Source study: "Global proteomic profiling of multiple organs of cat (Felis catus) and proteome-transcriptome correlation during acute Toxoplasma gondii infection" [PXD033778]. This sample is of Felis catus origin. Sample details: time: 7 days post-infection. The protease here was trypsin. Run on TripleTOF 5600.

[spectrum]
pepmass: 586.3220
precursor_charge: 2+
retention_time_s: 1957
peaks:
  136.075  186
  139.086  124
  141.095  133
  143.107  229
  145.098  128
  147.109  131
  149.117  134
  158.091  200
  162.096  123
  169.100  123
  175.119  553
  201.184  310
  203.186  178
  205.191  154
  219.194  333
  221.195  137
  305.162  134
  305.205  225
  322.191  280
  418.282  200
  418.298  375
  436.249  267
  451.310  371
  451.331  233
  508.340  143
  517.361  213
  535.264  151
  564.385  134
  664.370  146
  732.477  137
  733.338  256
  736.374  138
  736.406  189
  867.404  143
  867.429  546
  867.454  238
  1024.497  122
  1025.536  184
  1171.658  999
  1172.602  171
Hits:
- [iTRAQ8plex]-MVESVFR 98%
Precursor mass error: -6.8 ppm | Matched intensity: 25% | Bonds covered: 4 of 6 | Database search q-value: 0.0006 | Source protein: RAS guanyl releasing protein 2 (RASGRP2, A0ABI8AQH9) | Protein positions: 565-571 | Organism: Felis catus | Observed mass: 1170.629 Da | Residues the ladder does not order: V2-E3, S4-V5
Identified fragments: 175.119 y1+, 305.162 y2-NH3+, 322.191 y2+, 664.370 b3+, 736.406 y6+, 1171.658 precursor+